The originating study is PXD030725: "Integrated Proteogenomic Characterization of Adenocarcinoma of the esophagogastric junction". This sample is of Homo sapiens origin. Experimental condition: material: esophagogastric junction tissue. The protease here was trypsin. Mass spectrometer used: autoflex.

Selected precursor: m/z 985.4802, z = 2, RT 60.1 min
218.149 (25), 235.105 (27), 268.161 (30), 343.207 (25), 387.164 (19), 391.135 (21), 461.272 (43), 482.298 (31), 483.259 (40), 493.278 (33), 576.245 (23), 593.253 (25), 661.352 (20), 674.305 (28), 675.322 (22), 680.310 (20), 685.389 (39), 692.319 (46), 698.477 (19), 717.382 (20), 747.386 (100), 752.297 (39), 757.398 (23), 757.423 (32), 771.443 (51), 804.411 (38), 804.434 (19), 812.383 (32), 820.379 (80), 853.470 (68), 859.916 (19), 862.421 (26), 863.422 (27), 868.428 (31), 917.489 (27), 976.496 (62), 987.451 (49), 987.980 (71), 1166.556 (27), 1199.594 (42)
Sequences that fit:
1. YALLDEC[Carbamidomethyl]TSAVSIDVEGK - possible
Neutral mass: 1968.946 Da
Peak labels:
218.149 25 unassigned
235.105 27 b2
268.161 30 unassigned
343.207 25 unassigned
387.164 19 unassigned
391.135 21 unassigned
461.272 43 b4
482.298 31 unassigned
483.259 40 unassigned
493.278 33 unassigned
576.245 23 unassigned
593.253 25 unassigned
661.352 20 unassigned
674.305 28 unassigned
675.322 22 unassigned
680.310 20 unassigned
685.389 39 unassigned
692.319 46 unassigned
698.477 19 unassigned
717.382 20 unassigned
747.386 100 y7
752.297 39 unassigned
757.398 23 unassigned
757.423 32 unassigned
771.443 51 unassigned
804.411 38 unassigned
804.434 19 unassigned
812.383 32 unassigned
820.379 80 unassigned
853.470 68 unassigned
859.916 19 y16-17^2
862.421 26 unassigned
863.422 27 unassigned
868.428 31 y16^2
917.489 27 y9
976.496 62 unassigned
987.451 49 unassigned
987.980 71 unassigned
1166.556 27 unassigned
1199.594 42 unassigned